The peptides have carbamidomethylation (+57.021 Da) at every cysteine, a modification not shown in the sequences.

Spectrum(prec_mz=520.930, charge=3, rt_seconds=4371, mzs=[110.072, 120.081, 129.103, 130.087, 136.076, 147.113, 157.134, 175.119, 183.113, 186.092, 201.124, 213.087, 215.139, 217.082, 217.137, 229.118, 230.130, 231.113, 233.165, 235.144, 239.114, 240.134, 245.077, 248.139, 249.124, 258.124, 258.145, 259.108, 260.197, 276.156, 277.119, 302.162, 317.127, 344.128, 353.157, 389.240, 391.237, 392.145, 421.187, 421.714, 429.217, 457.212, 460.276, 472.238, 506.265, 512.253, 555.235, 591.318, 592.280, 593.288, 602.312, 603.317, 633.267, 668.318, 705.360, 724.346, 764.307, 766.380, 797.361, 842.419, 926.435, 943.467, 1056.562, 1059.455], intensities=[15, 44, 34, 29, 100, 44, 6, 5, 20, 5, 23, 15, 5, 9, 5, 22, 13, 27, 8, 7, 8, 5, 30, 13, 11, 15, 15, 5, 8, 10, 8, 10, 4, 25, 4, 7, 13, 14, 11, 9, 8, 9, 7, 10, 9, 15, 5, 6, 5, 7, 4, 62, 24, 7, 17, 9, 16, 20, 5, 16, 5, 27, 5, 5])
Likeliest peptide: LDEFITHNMALEK 99%
Modified residues: none
Elemental formula: C69H109N17O22S
Monoisotopic mass: 1559.7654 Da
Bonds covered: 11 of 12
Protein's organism: Dicentrarchus labrax
Stretches of unproven order: F4-I5
Assigned peaks: y1 (147.11); imm F (120.08); y1-H2O (129.10); y1-NH3 (130.09); y8 (943.47); a2 (201.12); b2 (229.12); y6 (705.36); y7 (842.42); y2-H2O (258.15); imm H (110.07); internal DEF (392.15); y2 (276.16); y8^2 (472.24); y7^2 (421.71); y12^2 (724.35); y3 (389.24); y4 (460.28); y5 (591.32); y8-NH3 (926.44); y10^2 (602.31); internal THN (353.16); internal NMA (317.13)

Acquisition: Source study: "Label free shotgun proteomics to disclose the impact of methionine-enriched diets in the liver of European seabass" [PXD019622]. Sample organism: Dicentrarchus labrax. Conditions of this sample: material: liver; time: 85 days of feeding. The proteins had been digested by trypsin. The mass spectrometer used for acquisition was Q Exactive.